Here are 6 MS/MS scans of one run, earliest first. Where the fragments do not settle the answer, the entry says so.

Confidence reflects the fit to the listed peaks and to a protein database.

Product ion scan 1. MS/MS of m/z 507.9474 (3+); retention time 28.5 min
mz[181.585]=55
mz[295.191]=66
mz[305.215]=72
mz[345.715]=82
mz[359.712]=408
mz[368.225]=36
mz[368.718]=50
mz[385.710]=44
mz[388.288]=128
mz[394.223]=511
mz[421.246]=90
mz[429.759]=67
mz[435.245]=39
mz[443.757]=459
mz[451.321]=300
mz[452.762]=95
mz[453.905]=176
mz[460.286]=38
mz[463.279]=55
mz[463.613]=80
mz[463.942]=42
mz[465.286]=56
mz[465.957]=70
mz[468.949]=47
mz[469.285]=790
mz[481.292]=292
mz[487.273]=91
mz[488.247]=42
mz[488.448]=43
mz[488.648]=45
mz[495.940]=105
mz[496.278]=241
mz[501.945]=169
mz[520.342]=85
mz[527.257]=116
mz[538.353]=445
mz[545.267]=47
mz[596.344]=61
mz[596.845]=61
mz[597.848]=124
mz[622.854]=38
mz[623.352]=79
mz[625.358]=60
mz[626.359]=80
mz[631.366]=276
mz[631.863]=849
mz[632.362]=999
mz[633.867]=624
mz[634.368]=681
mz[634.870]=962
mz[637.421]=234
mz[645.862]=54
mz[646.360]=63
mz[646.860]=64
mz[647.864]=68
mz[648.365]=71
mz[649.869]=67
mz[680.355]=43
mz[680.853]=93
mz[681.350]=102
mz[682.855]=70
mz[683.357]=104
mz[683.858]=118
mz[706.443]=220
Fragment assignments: 394.223 = b4-H3PO4^2; 443.757 = b5-H3PO4^2; 538.353 = y2; 359.712 = b3^2; 451.321 = y1; 637.421 = y3; 706.443 = y4-H3PO4; 501.945 = precursor-H2O^3; 527.257 = b6-H2O^2; 487.273 = b6-H3PO4^2; 520.342 = y2-H2O; 305.215 = cleaved tag; 295.191 = b2^2
Likeliest peptide: (tmtpro)-RQES(ph)VSK(tmtpro)
How sure: 0.95
Error: -0.3 ppm; Bonds covered: 5 of 6; Precursor neutral mass: 1520.820 Da

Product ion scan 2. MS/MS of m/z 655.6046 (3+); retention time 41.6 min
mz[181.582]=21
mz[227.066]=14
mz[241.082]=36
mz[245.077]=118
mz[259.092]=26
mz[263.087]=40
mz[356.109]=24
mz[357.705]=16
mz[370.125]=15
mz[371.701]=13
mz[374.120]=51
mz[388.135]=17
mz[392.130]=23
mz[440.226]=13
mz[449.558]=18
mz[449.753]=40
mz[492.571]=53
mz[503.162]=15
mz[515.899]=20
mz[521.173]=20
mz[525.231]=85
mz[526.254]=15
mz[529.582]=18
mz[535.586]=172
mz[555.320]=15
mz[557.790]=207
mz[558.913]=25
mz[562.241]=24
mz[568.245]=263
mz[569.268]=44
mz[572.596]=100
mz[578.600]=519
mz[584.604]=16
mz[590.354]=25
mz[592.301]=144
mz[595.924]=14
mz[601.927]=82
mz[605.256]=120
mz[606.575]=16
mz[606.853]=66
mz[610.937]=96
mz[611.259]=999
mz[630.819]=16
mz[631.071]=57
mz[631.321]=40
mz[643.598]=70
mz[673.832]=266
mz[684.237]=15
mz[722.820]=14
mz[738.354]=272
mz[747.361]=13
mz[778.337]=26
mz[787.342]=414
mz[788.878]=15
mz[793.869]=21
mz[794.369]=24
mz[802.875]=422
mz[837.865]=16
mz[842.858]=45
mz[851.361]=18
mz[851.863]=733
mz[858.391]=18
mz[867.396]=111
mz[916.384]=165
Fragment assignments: 851.863 = b10^2; 802.875 = b10-H3PO4^2; 787.342 = b9^2; 738.354 = b9-H3PO4^2; 673.832 = b8-H3PO4^2; 557.790 = b6^2; 916.384 = b11^2; 592.301 = b7-H3PO4^2; 245.077 = y2-H2O; 867.396 = b11-H3PO4^2; 374.120 = y3-H2O; 842.858 = b10-H2O^2; 449.753 = b4^2; 263.087 = y2; 241.082 = internal EE-H2O; 778.337 = b9-H2O^2; 259.092 = internal EE; 392.130 = y3; 521.173 = y4; 388.135 = internal EEE; 370.125 = internal EEE-H2O; 684.237 = y5; 503.162 = y4-H2O; 722.820 = b8^2; 371.701 = b3^2
Likeliest peptide: (tmtpro)-NWHRTDS(ph)YEEED
How sure: 0.95
Error: +0.5 ppm; Bonds covered: 8 of 11; Precursor neutral mass: 1963.792 Da

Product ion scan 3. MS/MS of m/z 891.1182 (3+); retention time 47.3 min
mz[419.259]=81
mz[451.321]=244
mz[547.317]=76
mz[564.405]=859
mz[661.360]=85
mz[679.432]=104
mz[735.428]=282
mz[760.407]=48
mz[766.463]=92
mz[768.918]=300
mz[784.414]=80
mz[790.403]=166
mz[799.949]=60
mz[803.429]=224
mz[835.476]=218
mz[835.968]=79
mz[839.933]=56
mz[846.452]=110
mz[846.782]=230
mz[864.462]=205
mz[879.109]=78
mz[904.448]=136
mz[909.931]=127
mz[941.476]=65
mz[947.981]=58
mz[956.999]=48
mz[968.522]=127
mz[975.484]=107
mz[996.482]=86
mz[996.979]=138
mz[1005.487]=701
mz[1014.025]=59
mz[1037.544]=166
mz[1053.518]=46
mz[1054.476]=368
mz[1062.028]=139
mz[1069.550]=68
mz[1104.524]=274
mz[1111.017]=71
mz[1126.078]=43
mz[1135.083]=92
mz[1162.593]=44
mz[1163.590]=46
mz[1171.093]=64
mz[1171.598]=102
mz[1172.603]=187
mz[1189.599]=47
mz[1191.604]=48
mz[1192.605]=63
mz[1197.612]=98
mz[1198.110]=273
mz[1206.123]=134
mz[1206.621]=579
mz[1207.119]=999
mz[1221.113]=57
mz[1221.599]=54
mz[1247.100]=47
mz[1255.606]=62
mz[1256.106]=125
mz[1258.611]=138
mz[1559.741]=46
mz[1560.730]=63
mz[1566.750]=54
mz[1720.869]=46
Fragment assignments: 564.405 = y2; 1005.487 = b13-H3PO4^2; 1054.476 = b13^2; 768.918 = b8^2; 735.428 = y8-H3PO4^2; 1104.524 = b7; 451.321 = y1; 803.429 = b9-H3PO4^2; 790.403 = b4; 1037.544 = y7-H3PO4; 1062.028 = b14-H3PO4^2; 904.448 = b5; 909.931 = b10^2; 968.522 = y6; 975.484 = b6; 679.432 = y3; 766.463 = y4; 661.360 = b3; 419.259 = b1; 784.414 = y8^2; 547.317 = b2; 1111.017 = b14^2; 941.476 = y11^2; 799.949 = y9-H3PO4^2; 1014.025 = y13-H3PO4^2; 947.981 = b12-H3PO4^2; 839.933 = y9-H2O^2; 760.407 = b8-NH3^2; 1720.869 = b10-H3PO4
Likeliest peptide: (tmtpro)-NQNENAEK(tmtpro)S(ph)DSSDLK(tmtpro)
How sure: 0.98
Error: +0.3 ppm; Bonds covered: 14 of 14; Precursor neutral mass: 2670.333 Da

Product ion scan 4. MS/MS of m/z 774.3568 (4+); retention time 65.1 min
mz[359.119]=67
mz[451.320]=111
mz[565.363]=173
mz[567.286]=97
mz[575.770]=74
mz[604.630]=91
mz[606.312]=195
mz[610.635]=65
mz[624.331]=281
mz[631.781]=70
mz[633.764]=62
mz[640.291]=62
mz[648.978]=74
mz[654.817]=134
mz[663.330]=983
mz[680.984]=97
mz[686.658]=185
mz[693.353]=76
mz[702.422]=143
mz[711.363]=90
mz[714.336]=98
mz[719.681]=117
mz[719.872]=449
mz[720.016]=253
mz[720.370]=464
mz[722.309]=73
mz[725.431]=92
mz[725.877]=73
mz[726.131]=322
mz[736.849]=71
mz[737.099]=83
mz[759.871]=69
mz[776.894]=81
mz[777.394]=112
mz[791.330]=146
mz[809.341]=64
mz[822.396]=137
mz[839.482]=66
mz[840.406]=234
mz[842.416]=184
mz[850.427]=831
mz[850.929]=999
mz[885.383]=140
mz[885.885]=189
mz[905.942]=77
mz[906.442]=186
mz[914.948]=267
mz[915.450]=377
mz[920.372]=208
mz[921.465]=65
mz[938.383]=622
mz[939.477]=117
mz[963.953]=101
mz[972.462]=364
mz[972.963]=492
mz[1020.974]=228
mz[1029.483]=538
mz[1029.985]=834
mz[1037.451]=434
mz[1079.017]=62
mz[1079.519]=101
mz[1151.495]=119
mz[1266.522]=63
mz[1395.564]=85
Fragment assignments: 850.929 = y11^2 M+1; 663.330 = y8^2; 1029.985 = y14^2 M+1; 850.427 = y11^2; 938.383 = b5; 1029.483 = y14^2; 972.963 = y13^2 M+1; 720.370 = y9^2 M+1; 719.872 = y9^2; 1037.451 = b6; 915.450 = y12^2 M+1; 972.462 = y13^2; 624.331 = b3-H3PO4; 914.948 = y12^2; 720.016 = y15^3 M+1; 840.406 = b5-H3PO4; 1020.974 = y14-NH3^2; 920.372 = b5-H2O; 606.312 = y7^2; 906.442 = y12-NH3^2; 686.658 = y14^3; 565.363 = y2; 791.330 = b4-H2O; 702.422 = y3; 654.817 = y8-NH3^2; 1151.495 = b7; 939.477 = b6-H3PO4; 719.681 = y15^3; 777.394 = y10^2 M+1; 451.320 = y1; 1079.519 = y15^2 M+1; 963.953 = y13-NH3^2; 567.286 = y11^3; 711.363 = b4-H3PO4; 1395.564 = b9; 776.894 = y10^2; 905.942 = y12-H2O^2; 722.309 = b3; 359.119 = internal NDE; 839.482 = y4; 809.341 = b4; 1266.522 = b8; 1079.017 = y15^2
Likeliest peptide: (tmtpro)-SS(ph)YSEVNDEFNINNEEHHNK(tmtpro)
How sure: 0.65
Close rivals: (tmtpro)-S(ph)SYSEVNDEFNINNEEHHNK(tmtpro), 0.30
These differ only in where the modification sits.
Precursor neutral mass: 3093.398 Da

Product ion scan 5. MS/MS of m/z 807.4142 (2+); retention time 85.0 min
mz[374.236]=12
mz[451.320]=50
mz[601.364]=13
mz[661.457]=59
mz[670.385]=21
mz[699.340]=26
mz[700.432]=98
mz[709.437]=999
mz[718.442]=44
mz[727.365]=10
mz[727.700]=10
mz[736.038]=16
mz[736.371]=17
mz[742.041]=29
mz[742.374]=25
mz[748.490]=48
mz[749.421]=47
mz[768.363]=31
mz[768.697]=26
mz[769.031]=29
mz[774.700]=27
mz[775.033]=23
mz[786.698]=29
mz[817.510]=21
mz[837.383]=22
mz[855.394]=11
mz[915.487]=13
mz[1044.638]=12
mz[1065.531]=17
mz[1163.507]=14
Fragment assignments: 661.457 = y3; 451.320 = y1; 748.490 = y4; 768.363 = b4-H3PO4; 699.340 = b3; 817.510 = y5-H3PO4; 1065.531 = b7-H3PO4; 1163.507 = b7; 915.487 = y5; 601.364 = b3-H3PO4; 1044.638 = y7-H3PO4; 855.394 = b5-H3PO4
Likeliest peptide: (tmtpro)-S(ph)NLS(ph)SPIK(tmtpro)
How sure: 0.95
Error: +0.9 ppm; Bonds covered: 4 of 7; Precursor neutral mass: 1612.814 Da

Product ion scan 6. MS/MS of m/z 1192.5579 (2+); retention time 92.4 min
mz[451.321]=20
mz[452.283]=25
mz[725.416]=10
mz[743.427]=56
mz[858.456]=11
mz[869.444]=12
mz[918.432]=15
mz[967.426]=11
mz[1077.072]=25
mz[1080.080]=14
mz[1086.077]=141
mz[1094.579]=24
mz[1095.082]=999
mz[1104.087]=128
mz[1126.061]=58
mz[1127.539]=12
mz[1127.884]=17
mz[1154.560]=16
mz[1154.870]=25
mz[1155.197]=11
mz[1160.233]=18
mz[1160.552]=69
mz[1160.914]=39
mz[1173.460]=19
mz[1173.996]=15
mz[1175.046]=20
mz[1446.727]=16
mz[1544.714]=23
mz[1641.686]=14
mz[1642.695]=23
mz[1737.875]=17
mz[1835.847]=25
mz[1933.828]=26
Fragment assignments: 743.427 = y3; 452.283 = b1; 1642.695 = b11 M+1; 451.321 = y1; 1641.686 = b11; 858.456 = y4; 725.416 = y3-H2O
Likeliest peptide: (tmtpro)-FPS(ph)TGSS(ph)RLEDYEK(tmtpro)
How sure: 0.25
Close rivals: (tmtpro)-FPS(ph)TGS(ph)SRLEDYEK(tmtpro), 0.20; (tmtpro)-FPST(ph)GSS(ph)RLEDYEK(tmtpro), 0.10; (tmtpro)-FPS(ph)T(ph)GSSRLEDYEK(tmtpro), 0.10
These differ only in where the modification sits.
Precursor neutral mass: 2383.101 Da

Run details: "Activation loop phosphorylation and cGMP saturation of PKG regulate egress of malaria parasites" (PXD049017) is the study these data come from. Source organism: Plasmodium falciparum 3D7. Recorded for this sample: strain: 3D7; material: schizonts; treatment: compound 2 for 2 h then washout for 15 min; extract: phosphopeptides (SMOAC TiO2 and Fe-NTA), high pH reversed-phase fraction; tmt mix: PKG-GFP control, pkg T695A and pkg T695E lines (rapamycin treated), 3 biological x 2 technical replicates; fraction: 4. Enzymatic digestion was performed using trypsin. Spectra were recorded on Orbitrap Eclipse using CID fragmentation.